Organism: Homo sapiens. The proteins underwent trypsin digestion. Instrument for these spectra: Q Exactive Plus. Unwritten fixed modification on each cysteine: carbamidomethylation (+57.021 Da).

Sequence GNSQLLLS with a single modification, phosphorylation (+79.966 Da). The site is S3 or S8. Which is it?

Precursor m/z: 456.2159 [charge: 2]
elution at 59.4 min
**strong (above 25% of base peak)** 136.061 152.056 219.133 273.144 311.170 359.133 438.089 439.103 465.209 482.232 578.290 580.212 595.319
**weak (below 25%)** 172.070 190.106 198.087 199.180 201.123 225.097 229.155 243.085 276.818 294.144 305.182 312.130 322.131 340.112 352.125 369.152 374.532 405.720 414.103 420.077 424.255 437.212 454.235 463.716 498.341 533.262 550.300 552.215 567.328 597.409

Evidence: y2 at 219.133 and b5 at 580.212. Fits S3. Does not fit S8. The position is S3, as in GNS(+79.97)QLLLS.

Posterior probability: 99%
Annotated peaks: 172.070 b2 | 201.123 y2-H2O | 219.133 y2 | 369.152 b4-H3PO4 | 482.232 b5-H3PO4 | 552.215 a5 | 580.212 b5 | 595.319 b6-H3PO4